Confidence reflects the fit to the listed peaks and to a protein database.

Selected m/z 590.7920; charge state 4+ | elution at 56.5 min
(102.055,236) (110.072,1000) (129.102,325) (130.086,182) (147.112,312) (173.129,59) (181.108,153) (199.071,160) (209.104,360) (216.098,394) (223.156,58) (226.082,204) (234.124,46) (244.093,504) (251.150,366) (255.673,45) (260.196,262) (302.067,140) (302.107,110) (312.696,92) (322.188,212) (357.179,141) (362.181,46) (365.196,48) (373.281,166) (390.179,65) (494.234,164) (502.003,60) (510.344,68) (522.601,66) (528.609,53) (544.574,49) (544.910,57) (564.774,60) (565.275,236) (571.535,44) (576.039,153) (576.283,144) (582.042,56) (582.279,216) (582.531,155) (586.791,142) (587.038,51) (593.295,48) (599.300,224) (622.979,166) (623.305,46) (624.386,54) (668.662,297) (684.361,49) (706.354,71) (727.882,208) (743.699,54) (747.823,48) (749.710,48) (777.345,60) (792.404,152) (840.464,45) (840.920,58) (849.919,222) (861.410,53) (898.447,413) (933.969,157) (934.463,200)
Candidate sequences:
- NELHAPDESERLESENHLLK [very strong]
PTMs: none
Formula: C99H158N30O37
Theoretical neutral mass: 2359.1404 Da
Explained intensity: 79%
Bond coverage: 14 of 19
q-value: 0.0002
Stretches of unproven order: N1-E2, E10-E13, S14-E15
Marked peaks: [(147.112, "y1"), (260.196, "y2"), (373.281, "y3"), (510.344, "y4"), (255.673, "y4^2"), (624.386, "y5"), (312.696, "y5^2"), (840.464, "y7"), (684.361, "y11^2"), (727.882, "y12^2"), (792.404, "y13^2"), (528.609, "y13^3"), (849.919, "y14^2"), (898.447, "y15^2"), (599.300, "y15^3"), (933.969, "y16^2"), (622.979, "y16^3"), (668.662, "y17^3"), (706.354, "y18^3"), (244.093, "b2"), (357.179, "b3"), (494.234, "b4"), (565.275, "b5"), (777.345, "b7"), (129.102, "y1-H2O"), (130.086, "y1-NH3"), (840.920, "y14-H2O^2"), (226.082, "b2-H2O"), (216.098, "a2"), (181.108, "int HA-CO"), (209.104, "int HA"), (223.156, "int LH-CO"), (251.150, "int LH"), (322.188, "int LHA"), (365.196, "int NHL"), (102.055, "imm(E)"), (110.072, "imm(H)"), (934.463, "y16^2 M+1")]

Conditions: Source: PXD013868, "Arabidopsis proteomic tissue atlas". The sample analysed here came from Arabidopsis thaliana. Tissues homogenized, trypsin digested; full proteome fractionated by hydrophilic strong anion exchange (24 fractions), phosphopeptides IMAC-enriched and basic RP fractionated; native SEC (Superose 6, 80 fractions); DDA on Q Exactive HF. Sample conditions: strain: Columbia-0; genotype: wild type. The protease used was trypsin. Mass spectrometer Q Exactive HF, fragmentation HCD.